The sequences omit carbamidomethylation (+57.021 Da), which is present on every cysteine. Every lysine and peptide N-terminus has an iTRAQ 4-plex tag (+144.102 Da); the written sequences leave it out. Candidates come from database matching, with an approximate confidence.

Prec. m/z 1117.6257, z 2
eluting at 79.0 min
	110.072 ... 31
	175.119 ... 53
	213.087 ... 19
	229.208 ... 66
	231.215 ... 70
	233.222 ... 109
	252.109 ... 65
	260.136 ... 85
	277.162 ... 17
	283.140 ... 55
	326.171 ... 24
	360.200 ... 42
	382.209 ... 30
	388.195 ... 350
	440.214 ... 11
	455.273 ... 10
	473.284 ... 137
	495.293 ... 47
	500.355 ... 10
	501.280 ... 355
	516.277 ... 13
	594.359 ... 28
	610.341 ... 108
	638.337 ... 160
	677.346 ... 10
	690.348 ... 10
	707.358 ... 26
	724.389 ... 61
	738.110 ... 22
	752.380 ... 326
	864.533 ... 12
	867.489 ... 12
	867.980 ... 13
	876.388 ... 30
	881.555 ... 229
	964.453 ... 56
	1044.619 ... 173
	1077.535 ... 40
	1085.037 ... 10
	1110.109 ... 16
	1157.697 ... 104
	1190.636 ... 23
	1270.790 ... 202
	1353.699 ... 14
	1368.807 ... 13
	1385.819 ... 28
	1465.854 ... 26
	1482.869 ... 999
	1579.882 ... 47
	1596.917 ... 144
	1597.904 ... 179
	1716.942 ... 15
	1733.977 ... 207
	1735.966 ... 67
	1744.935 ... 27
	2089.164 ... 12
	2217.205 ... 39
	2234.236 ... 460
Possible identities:
* DQIHNPDLIYPGQVLVLR 99%
Intensity explained: 87%
Measured neutral mass: 2233.237 Da
Order not shown by the fragments: P11-V14, L15-L17
Assignments: y13 = 1482.869; prec = 2234.236; b3 = 501.280; b2 = 388.195; b5 = 752.380; y8 = 881.555; y15 = 1733.977; y11 = 1270.790; y9 = 1044.619; b4 = 638.337; y14 = 1596.917; a3 = 473.284; a4 = 610.341; y10 = 1157.697; b1 = 260.136; internal-HN = 252.109; a5 = 724.389; b7 = 964.453; internal-PGQ = 283.140; y1 = 175.119; internal-PGQVL = 495.293; y14-NH3 = 1579.882; a2 = 360.200; b8 = 1077.535; immonium H = 110.072; internal-PGQV = 382.209; internal-PGQVLV = 594.359; y12 = 1385.819; y13-NH3 = 1465.854; internal-PDL = 326.171; b9 = 1190.636; internal-PD = 213.087; y15-NH3 = 1716.942; b10 = 1353.699; y12-NH3 = 1368.807; y15²⁺ = 867.489; y8-NH3 = 864.533; internal-NPDL = 440.214; y4 = 500.355; b10²⁺ = 677.346

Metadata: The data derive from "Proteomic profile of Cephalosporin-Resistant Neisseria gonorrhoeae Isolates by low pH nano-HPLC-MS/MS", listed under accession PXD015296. The origin of the sample is Neisseria gonorrhoeae. Sample details: material: cells; medium: GC agar; time: 20 h growth; extract: whole-cell lysate, tryptic peptides; itraq channels: reference strain ATCC 49226 (114) and three cephalosporin-resistant clinical isolates (115, 116, 117). Enzymatic digestion was performed using trypsin. Instrument used: Q Exactive.